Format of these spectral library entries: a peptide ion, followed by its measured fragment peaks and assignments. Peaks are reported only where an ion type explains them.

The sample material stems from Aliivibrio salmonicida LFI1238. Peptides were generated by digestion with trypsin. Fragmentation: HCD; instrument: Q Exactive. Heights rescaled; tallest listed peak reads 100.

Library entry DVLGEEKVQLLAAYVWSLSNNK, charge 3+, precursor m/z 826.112
#1 Masse 187.108 Int. 100.0 a_2
#2 Masse 215.103 Int. 70.3 b_2
#3 Masse 244.129 Int. 23.2 y_2-NH3
#4 Masse 261.156 Int. 56.1 y_2
#5 Masse 300.155 Int. 28.6 int(LGE)
#6 Masse 306.144 Int. 17.9 int(AAY)
#7 Masse 328.187 Int. 21.0 b_3
#8 Masse 341.219 Int. 18.5 int(VQL)
#9 Masse 375.198 Int. 26.2 y_3
#10 Masse 462.230 Int. 50.2 y_4
#11 Masse 556.305 Int. 40.1 b_10++
#12 Masse 575.319 Int. 17.9 y_5
#13 Masse 612.846 Int. 26.8 b_11++
#14 Masse 648.366 Int. 37.5 b_12++
#15 Masse 662.346 Int. 52.1 y_6
#16 Masse 831.399 Int. 19.5 y_7-NH3
#17 Masse 848.425 Int. 68.6 y_7
#18 Masse 870.459 Int. 25.1 b_8
#19 Masse 947.498 Int. 33.8 y_8
#20 Masse 998.511 Int. 31.4 b_9
#21 Masse 1110.564 Int. 20.1 y_9
#22 Masse 1111.606 Int. 47.0 b_10
#23 Masse 1366.754 Int. 17.7 b_13
ID confidence: secure

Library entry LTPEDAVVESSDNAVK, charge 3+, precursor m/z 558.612
#1 Masse 129.102 Int. 100.0 y_1-H2O
#2 Masse 130.086 Int. 21.4 y_1-NH3
#3 Masse 147.113 Int. 29.3 y_1
#4 Masse 187.144 Int. 36.1 a_2
#5 Masse 197.128 Int. 11.0 b_2-H2O
#6 Masse 215.139 Int. 31.7 b_2
#7 Masse 246.181 Int. 9.5 y_2
#8 Masse 431.260 Int. 9.0 y_4
#9 Masse 546.287 Int. 10.7 y_5
#10 Masse 609.283 Int. 6.4 b_6-H2O
#11 Masse 633.320 Int. 16.2 y_6
#12 Masse 708.358 Int. 14.7 b_7-H2O
#13 Masse 720.352 Int. 30.5 y_7
#14 Masse 831.381 Int. 10.2 y_8-H2O
#15 Masse 849.393 Int. 18.9 y_8
#16 Masse 948.461 Int. 13.1 y_9
ID confidence: secure

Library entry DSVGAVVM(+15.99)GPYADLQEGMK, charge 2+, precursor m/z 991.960
#1 Masse 147.113 Int. 15.9 y_1
#2 Masse 159.113 Int. 9.2 int(SV-CO)
#3 Masse 171.113 Int. 6.2 int(AV)
#4 Masse 187.108 Int. 11.6 int(SV)
#5 Masse 199.144 Int. 7.1 int(VV)
#6 Masse 203.066 Int. 14.3 b_2
#7 Masse 228.134 Int. 42.9 int(VGA)
#8 Masse 244.129 Int. 7.3 int(SVG)
#9 Masse 247.111 Int. 9.7 int(VM(+15.99))
#10 Masse 284.124 Int. 27.2 b_3-H2O
#11 Masse 302.134 Int. 9.5 b_3
#12 Masse 315.166 Int. 13.2 int(SVGA)
#13 Masse 327.202 Int. 17.2 int(VGAV)
#14 Masse 335.174 Int. 24.9 y_3
#15 Masse 341.145 Int. 8.9 b_4-H2O
#16 Masse 346.179 Int. 7.6 int(VVM(+15.99))
#17 Masse 359.156 Int. 22.3 b_4
#18 Masse 402.198 Int. 14.6 a_5
#19 Masse 412.182 Int. 40.0 b_5-H2O
#20 Masse 430.193 Int. 56.3 b_5
#21 Masse 446.206 Int. 8.2 y_4-H2O
#22 Masse 447.187 Int. 10.9 y_4-NH3
#23 Masse 464.217 Int. 22.9 y_4
#24 Masse 501.267 Int. 13.0 a_6
#25 Masse 511.251 Int. 26.4 b_6-H2O
#26 Masse 529.262 Int. 31.0 b_6
#27 Masse 575.248 Int. 12.6 y_5-NH3
#28 Masse 592.275 Int. 20.5 y_5
#29 Masse 628.330 Int. 8.7 b_7
#30 Masse 705.359 Int. 43.3 y_6
#31 Masse 820.386 Int. 29.0 y_7
#32 Masse 874.394 Int. 7.0 y_8-NH3
#33 Masse 891.423 Int. 22.3 y_8
#34 Masse 1054.486 Int. 6.3 y_9
#35 Masse 1151.540 Int. 45.4 y_10
#36 Masse 1190.551 Int. 6.2 y_11-H2O
#37 Masse 1208.562 Int. 100.0 y_11
#38 Masse 1291.596 Int. 37.0 y_12-CH4SO
#39 Masse 1355.597 Int. 35.2 y_12
#40 Masse 1390.668 Int. 31.6 y_13-CH4SO
#41 Masse 1454.665 Int. 27.2 y_13
#42 Masse 1489.736 Int. 8.2 y_14-CH4SO
#43 Masse 1490.735 Int. 8.2 y_14-CH4SO isotope
#44 Masse 1553.734 Int. 9.1 y_14
ID confidence: secure

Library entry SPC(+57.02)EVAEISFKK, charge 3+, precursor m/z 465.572
#1 Masse 102.055 Int. 29.3 immonium E
#2 Masse 120.081 Int. 36.4 immonium F
#3 Masse 129.102 Int. 100.0 y_1-H2O
#4 Masse 130.086 Int. 11.9 y_1-NH3
#5 Masse 133.043 Int. 12.9 immonium C(cam)
#6 Masse 147.113 Int. 20.8 y_1
#7 Masse 157.097 Int. 21.5 a_2
#8 Masse 185.092 Int. 12.6 b_2
#9 Masse 255.158 Int. 7.1 y_4++
#10 Masse 257.197 Int. 3.4 y_2-H2O
#11 Masse 275.208 Int. 14.0 y_2
#12 Masse 311.700 Int. 5.9 y_5++
#13 Masse 345.123 Int. 3.9 b_3
#14 Masse 367.216 Int. 6.7 y_6-H2O++
#15 Masse 387.133 Int. 10.3 int(PC(+57.02)E)
#16 Masse 389.150 Int. 6.0 int(C(+57.02)EV)
#17 Masse 422.276 Int. 8.2 y_3
#18 Masse 436.560 Int. 5.1 y_11+++
#19 Masse 474.165 Int. 14.2 b_4
#20 Masse 486.202 Int. 9.1 int(PC(+57.02)EV)
#21 Masse 509.308 Int. 40.7 y_4
#22 Masse 545.240 Int. 4.1 a_5
#23 Masse 557.237 Int. 3.8 int(PC(+57.02)EVA)
#24 Masse 573.234 Int. 11.3 b_5
#25 Masse 605.812 Int. 4.6 y_10++
#26 Masse 622.393 Int. 15.4 y_5
#27 Masse 626.258 Int. 3.0 b_6-H2O
#28 Masse 644.271 Int. 7.9 b_6
#29 Masse 686.280 Int. 3.5 int(PC(+57.02)EVAE)
#30 Masse 733.424 Int. 3.6 y_6-H2O
#31 Masse 751.435 Int. 6.3 y_6
#32 Masse 773.315 Int. 5.6 b_7
#33 Masse 822.472 Int. 7.6 y_7
#34 Masse 921.540 Int. 4.2 y_8
ID confidence: secure

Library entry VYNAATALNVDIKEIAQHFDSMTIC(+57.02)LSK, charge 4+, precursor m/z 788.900
#1 Masse 216.133 Int. 3.6 y_2-H2O
#2 Masse 226.118 Int. 22.7 int(AAT-H2O)
#3 Masse 228.134 Int. 13.2 int(LN)
#4 Masse 229.118 Int. 11.7 int(DI)
#5 Masse 234.144 Int. 16.8 y_2
#6 Masse 235.107 Int. 11.2 int(FD-CO)
#7 Masse 235.144 Int. 100.0 a_2
#8 Masse 244.129 Int. 6.7 int(AAT)
#9 Masse 257.125 Int. 17.0 int(NAA)
#10 Masse 258.144 Int. 3.6 int(KE)
#11 Masse 263.102 Int. 3.8 int(FD)
#12 Masse 263.139 Int. 37.9 b_2
#13 Masse 278.113 Int. 24.7 int(YN)
#14 Masse 286.176 Int. 3.6 int(TAL)
#15 Masse 299.171 Int. 4.0 int(ALN)
#16 Masse 314.170 Int. 4.0 int(EIA)
#17 Masse 329.145 Int. 12.7 int(NVD)
#18 Masse 347.229 Int. 9.7 y_3
#19 Masse 349.150 Int. 16.2 int(YNA)
#20 Masse 350.135 Int. 6.1 int(FDS)
#21 Masse 357.214 Int. 6.2 int(DIK)
#22 Masse 361.154 Int. 4.0 int(C(+57.02)LS)
#23 Masse 375.166 Int. 11.5 int(TIC(+57.02))
#24 Masse 377.182 Int. 28.4 b_3
#25 Masse 420.188 Int. 6.0 int(YNAA)
#26 Masse 442.229 Int. 3.8 int(LNVD)
#27 Masse 442.265 Int. 3.9 int(KEIA)
#28 Masse 448.219 Int. 7.6 b_4
#29 Masse 507.260 Int. 27.2 y_4
#30 Masse 620.345 Int. 3.4 y_5
#31 Masse 669.810 Int. 10.1 y_11++
#32 Masse 721.390 Int. 9.8 y_6
#33 Masse 825.908 Int. 10.1 y_14++
#34 Masse 852.432 Int. 7.9 y_7
#35 Masse 878.778 Int. 8.4 y_23+++
#36 Masse 890.424 Int. 7.2 y_15++
#37 Masse 902.458 Int. 3.4 y_24+++
#38 Masse 902.793 Int. 9.5 y_24+++ isotope
#39 Masse 939.465 Int. 15.3 y_8
#40 Masse 1011.014 Int. 8.2 y_17++
#41 Masse 1011.524 Int. 12.1 y_17++ isotope
#42 Masse 1054.481 Int. 12.9 y_9
#43 Masse 1068.527 Int. 26.4 y_18++
#44 Masse 1118.059 Int. 9.1 y_19++
#45 Masse 1166.567 Int. 7.6 y_20-NH3++
#46 Masse 1175.080 Int. 12.5 y_20++
#47 Masse 1175.590 Int. 20.9 y_20++ isotope
#48 Masse 1201.556 Int. 18.2 y_10
#49 Masse 1317.662 Int. 7.4 y_23++
#50 Masse 1338.616 Int. 15.6 y_11
#51 Masse 1537.711 Int. 9.1 y_13
#52 Masse 1538.718 Int. 11.0 y_13 isotope
#53 Masse 1650.792 Int. 3.7 y_14
ID confidence: secure